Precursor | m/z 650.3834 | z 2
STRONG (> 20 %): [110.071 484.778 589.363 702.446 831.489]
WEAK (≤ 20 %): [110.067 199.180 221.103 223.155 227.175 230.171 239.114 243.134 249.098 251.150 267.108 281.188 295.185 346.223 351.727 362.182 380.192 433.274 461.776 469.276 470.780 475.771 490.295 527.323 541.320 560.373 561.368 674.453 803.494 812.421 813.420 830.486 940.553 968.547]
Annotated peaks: 469.276 [y(4)]; 433.274 [b(1)]; 490.295 [b(2)]; 589.363 [b(3)]; 702.446 [b(4)]; 831.489 [b(5)]; 968.547 [b(6)]; 484.778 [b(6)(2+)]; 541.320 [b(7)(2+)]; 475.771 [b(6)-18(2+)]; 561.368 [a(3)]; 674.453 [a(4)]; 803.494 [a(5)]; 940.553 [a(6)]; 199.180 [internal IL-28]; 223.155 [internal HI-28]; 227.175 [internal IL]; 239.114 [internal EH-28]; 243.134 [internal LE]; 249.098 [internal EH-18]; 251.150 [internal HI]; 267.108 [internal EH]; 362.182 [internal LEH-18]; 380.192 [internal LEH]; 110.071 [Imm-H]
Interpretation: [TMTpro]-QGVLEHILS, very high
Modifications: a TMTpro tag on the N-terminus; Precursor error: +0.3 ppm; Matched intensity: 90%; Organism: Homo sapiens; Order taken from the database: L8-S9

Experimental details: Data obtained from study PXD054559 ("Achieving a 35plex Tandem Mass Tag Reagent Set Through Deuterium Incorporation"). Species sampled: Homo sapiens. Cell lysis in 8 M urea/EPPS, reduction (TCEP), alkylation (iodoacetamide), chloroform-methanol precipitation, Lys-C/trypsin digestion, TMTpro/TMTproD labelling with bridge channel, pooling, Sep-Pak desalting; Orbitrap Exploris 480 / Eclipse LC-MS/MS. The sample: material: cells. The peptides come from proteins digested with trypsin. Ions fragmented via HCD.